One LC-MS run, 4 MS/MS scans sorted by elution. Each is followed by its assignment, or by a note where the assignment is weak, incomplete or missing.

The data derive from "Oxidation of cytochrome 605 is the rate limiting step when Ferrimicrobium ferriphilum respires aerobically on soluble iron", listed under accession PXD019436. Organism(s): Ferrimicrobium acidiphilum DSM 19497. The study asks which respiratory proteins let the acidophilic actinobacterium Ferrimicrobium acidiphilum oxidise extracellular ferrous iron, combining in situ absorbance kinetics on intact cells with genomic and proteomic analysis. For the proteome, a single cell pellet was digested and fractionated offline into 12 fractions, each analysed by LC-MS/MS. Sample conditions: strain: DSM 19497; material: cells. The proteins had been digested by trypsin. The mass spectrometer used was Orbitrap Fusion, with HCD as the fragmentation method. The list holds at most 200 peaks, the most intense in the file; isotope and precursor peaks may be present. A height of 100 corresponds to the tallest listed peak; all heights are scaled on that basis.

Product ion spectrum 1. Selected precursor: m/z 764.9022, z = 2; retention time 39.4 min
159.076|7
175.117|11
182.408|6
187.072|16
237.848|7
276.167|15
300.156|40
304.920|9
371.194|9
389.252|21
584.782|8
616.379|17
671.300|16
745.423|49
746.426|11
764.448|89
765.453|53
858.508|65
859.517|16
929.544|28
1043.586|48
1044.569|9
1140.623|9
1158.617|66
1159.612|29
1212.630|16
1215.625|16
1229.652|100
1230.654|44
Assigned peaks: 159.08 a2; 175.12 y1; 187.07 b2; 276.17 y2; 300.16 b3; 371.19 b4; 389.25 y3; 616.38 y5; 671.30 b7; 745.42 y6; 746.43 y6 M+1; 858.51 y7; 859.52 y7 M+1; 929.54 y8; 1043.59 y9; 1158.62 y10; 1159.61 y10 M+1; 1212.63 y11-NH3; 1229.65 y11; 1230.65 y11 M+1
Best candidate: DAIADNALQ[Deamidated]QVLTR [95%]
Observed mass: 1527.790 Da
Stretches of unproven order: D1-A2, Q10-V11

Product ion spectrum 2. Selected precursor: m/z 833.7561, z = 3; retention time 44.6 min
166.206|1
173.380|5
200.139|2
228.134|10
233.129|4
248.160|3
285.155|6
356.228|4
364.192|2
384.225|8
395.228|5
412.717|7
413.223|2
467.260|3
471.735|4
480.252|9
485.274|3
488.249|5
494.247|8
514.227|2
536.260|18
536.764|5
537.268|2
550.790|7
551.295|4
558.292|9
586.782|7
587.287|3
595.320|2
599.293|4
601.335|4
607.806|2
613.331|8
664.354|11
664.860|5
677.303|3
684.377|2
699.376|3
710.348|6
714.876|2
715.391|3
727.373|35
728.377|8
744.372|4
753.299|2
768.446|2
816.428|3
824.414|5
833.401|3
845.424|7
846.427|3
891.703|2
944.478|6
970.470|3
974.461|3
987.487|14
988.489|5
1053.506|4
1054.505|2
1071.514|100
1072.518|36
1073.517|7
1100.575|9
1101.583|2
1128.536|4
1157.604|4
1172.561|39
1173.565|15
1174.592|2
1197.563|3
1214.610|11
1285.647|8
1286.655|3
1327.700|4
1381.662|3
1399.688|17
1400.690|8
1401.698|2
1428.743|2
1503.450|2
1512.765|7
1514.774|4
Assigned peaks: 200.14 a2; 228.13 b2; 248.16 y2; 285.16 b3; 356.23 a4; 384.23 b4; 395.23 y3; 467.26 b5-H2O; 485.27 b5; 488.25 NPYL internal; 514.23 PETW internal; 536.26 y8^2; 536.76 y8^2 M+1; 537.27 y8^2 M+2; 558.29 y4; 586.78 y9^2; 587.29 y9^2 M+1; 595.32 b6-H2O; 601.34 PYLNL internal; 613.33 b6; 699.38 a7; 710.35 b7-NH3; 727.37 b7; 728.38 b7 M+1; 744.37 y5; 845.42 y6; 846.43 y6 M+1; 970.47 b9-NH3; 974.46 y7; 987.49 b9; 988.49 b9 M+1; 1053.51 y8-H2O; 1054.51 y8-H2O M+1; 1071.51 y8; 1072.52 y8 M+1; 1073.52 y8 M+2; 1100.58 b10; 1101.58 b10 M+1; 1172.56 y9; 1173.57 y9 M+1; 1214.61 b11; 1285.65 y10; 1286.66 y10 M+1; 1327.70 b12; 1399.69 y11; 1400.69 y11 M+1; 1401.70 y11 M+2; 1428.74 b13; 1512.77 y12
Best candidate: [Carbamidomethyl]-LGGVTQNPYLNLTPETWYFTK [60%]
Observed mass: 2498.246 Da

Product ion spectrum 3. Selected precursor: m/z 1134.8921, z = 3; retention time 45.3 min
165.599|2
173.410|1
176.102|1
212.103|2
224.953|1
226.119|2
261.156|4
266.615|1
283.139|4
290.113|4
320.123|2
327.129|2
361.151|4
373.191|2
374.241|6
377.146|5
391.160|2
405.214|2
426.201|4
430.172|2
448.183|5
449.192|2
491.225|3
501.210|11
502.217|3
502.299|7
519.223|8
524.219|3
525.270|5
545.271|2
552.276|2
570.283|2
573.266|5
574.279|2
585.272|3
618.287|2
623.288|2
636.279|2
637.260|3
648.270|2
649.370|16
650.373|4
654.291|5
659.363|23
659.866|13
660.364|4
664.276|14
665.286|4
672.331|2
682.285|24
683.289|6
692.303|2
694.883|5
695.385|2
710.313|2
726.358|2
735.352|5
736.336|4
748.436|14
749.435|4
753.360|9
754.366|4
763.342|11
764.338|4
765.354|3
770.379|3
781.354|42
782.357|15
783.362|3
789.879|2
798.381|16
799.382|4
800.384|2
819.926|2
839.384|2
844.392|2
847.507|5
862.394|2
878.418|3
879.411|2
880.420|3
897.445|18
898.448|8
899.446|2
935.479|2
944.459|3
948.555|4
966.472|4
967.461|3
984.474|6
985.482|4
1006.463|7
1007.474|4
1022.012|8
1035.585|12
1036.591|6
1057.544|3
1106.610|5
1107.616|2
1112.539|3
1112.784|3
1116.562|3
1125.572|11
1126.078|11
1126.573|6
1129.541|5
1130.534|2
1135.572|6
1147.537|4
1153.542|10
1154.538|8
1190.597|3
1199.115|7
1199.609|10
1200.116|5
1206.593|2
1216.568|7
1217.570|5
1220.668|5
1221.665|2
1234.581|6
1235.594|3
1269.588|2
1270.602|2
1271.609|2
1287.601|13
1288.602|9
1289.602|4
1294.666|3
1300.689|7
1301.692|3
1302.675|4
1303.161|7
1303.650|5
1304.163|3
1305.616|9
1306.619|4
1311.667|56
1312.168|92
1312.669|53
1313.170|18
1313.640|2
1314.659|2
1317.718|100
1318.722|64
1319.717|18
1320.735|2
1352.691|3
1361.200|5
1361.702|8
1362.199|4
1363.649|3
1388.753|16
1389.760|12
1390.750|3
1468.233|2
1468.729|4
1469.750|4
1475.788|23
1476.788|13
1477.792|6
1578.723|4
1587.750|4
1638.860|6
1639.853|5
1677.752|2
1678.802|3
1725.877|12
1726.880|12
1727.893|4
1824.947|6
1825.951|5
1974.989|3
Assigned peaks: 212.10 PN internal; 226.12 PGA internal; 261.16 y2; 283.14 APN internal; 290.11 AW[Dioxidation] internal; 327.13 PDN internal; 361.15 AW[Dioxidation]A internal; 373.19 PGAF internal; 374.24 y3; 377.15 b3; 405.21 AAYV internal; 426.20 PDNV internal; 430.17 b4-H2O; 448.18 b4; 491.23 a5; 501.21 b5-H2O; 502.22 b5-H2O M+1; 502.30 y4; 519.22 b5; 524.22 W[Dioxidation]AAY internal; 525.27 PDNVV internal; 585.27 PGAFPD internal; 649.37 y5; 650.37 y5 M+1; 654.29 a6; 659.36 y12^2; 659.87 y12^2 M+1; 660.36 y12^2 M+2; 664.28 b6-H2O; 682.29 b6; 683.29 b6 M+1; 694.88 y13^2; 695.39 y13^2 M+1; 748.44 y6; 749.44 y6 M+1; 753.36 a7; 754.37 a7 M+1; 763.34 b7-H2O; 781.35 b7; 782.36 b7 M+1; 783.36 b7 M+2; 819.93 y15^2; 847.51 y7; 948.56 y8; 1006.46 b10; 1007.47 b10 M+1; 1035.59 y9; 1036.59 y9 M+1; 1116.56 y21-H2O^2; 1125.57 y21^2; 1126.08 y21^2 M+1; 1126.57 y21^2 M+2; 1153.54 b11; 1154.54 b11 M+1; 1190.60 y22-NH3^2; 1199.12 y22^2; 1199.61 y22^2 M+1; 1200.12 y22^2 M+2; 1220.67 y11; 1221.67 y11 M+1; 1300.69 y12-NH3; 1301.69 y12-NH3 M+1; 1303.16 y25-NH3^2; 1311.67 y25^2; 1312.17 y25^2 M+1; 1312.67 y25^2 M+2; 1313.17 y25^2 M+3; 1317.72 y12; 1318.72 y12 M+1; 1319.72 y12 M+2; 1352.69 y26-NH3^2; 1361.20 y26^2; 1361.70 y26^2 M+1; 1362.20 y26^2 M+2; 1388.75 y13; 1389.76 y13 M+1; 1475.79 y14; 1476.79 y14 M+1; 1477.79 y14 M+2; 1578.72 b15; 1638.86 y15; 1639.85 y15 M+1; 1725.88 y16; 1726.88 y16 M+1; 1727.89 y16 M+2; 1824.95 y17; 1825.95 y17 M+1
Best candidate: SAW[Dioxidation]AAYVPGAFPDNVVSYSAPNASTVVFQLNK [85%]
Observed mass: 3401.654 Da
Stretches of unproven order: S1-W3, P8-A10, P12-V15, N22-A23, N31-K32

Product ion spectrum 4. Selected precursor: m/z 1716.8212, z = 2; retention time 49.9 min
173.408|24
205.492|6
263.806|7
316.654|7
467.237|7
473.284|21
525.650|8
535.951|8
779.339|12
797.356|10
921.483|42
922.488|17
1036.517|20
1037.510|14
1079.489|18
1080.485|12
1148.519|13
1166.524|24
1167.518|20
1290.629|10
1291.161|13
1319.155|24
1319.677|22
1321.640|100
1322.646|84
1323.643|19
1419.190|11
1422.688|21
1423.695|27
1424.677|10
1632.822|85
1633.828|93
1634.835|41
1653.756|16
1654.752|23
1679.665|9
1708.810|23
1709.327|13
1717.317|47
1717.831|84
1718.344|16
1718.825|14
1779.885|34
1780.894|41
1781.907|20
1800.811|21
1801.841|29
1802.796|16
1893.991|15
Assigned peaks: 473.28 y4; 779.34 b8-H2O; 797.36 b8; 921.48 y8; 922.49 y8 M+1; 1036.52 y9; 1079.49 b12; 1080.49 b12 M+1; 1148.52 b13-H2O; 1166.52 b13; 1167.52 b13 M+1; 1321.64 y12; 1322.65 y12 M+1; 1323.64 y12 M+2; 1422.69 y13; 1423.70 y13 M+1; 1632.82 y15; 1633.83 y15 M+1; 1634.84 y15 M+2; 1653.76 b17; 1654.75 b17 M+1; 1779.89 y16; 1780.89 y16 M+1; 1781.91 y16 M+2; 1800.81 b18
Best candidate: GGTAYFAEGPGASPNYIFPLTPSTN[Deamidated]FSVDNLAR [90%]
Observed mass: 3431.628 Da
Stretches of unproven order: G1-E8, G9-A12, P14-I17, P19-L20, P22-T24, F26-D29, N30-R33